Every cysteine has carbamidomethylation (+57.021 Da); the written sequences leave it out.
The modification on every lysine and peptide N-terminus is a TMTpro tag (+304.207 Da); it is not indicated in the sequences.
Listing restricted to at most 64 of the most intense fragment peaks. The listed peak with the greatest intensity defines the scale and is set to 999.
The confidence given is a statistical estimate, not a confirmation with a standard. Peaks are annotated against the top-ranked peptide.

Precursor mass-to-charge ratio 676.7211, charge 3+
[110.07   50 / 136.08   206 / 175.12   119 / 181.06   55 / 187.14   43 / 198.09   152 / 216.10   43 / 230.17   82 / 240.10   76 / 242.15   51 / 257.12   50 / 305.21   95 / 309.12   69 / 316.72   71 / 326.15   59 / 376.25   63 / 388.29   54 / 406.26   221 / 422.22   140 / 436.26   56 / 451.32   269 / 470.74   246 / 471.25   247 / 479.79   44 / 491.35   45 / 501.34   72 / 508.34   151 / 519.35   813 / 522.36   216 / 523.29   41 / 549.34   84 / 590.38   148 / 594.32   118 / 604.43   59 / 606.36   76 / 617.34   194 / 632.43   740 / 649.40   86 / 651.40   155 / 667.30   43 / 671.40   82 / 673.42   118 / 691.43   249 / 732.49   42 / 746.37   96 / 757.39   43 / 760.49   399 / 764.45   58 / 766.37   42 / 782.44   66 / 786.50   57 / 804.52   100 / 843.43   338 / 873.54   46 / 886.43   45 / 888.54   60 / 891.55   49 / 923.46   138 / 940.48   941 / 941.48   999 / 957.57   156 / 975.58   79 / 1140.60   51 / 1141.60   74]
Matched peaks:
175.12 → y1+ +R
617.34 → y5+
746.37 → y6+ +E
843.43 → y7+ +P
422.22 → y7++
940.48 → y8+ +P
470.74 → y8++
1140.60 → y10+ +SL
406.26 → b1+ +T
519.35 → b2+ +L
632.43 → b3+ +L
760.49 → b4+ +Q
888.54 → b5+ +Q
975.58 → b6+ +S
923.46 → y8-NH3+
501.34 → b2-H2O+
957.57 → b6-H2O+
491.35 → a2+
604.43 → a3+
732.49 → a4+
198.09 → internal QS-H2O
216.10 → internal QS
242.15 → internal LQ
257.12 → internal QQ
667.30 → internal PPESQQ
305.21 → whole tag
471.25 → y8++ M+1
941.48 → y8+ M+1
Putative peptide: TLLQQSLPPESQQVR - 99%
PTMs: only the fixed ones | Theoretical neutral mass: 2027.1336 Da | Precursor error: +3.9 ppm | Explained intensity: 67% | Bond coverage: 11 of 14 | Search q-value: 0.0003 | Observed mass: 2027.141 Da
Probable co-eluting peptide: TLATLSENNMEAK, charge 3, m/z 677.37; its peaks: y1+ 451.32, y2+ 522.36, b3+ 590.38, y3+ 651.40, b4+ 691.43, y4+ 782.44, b5+ 804.52

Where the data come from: The sample was prepared from Homo sapiens. The digestion used trypsin. Frag. method: HCD.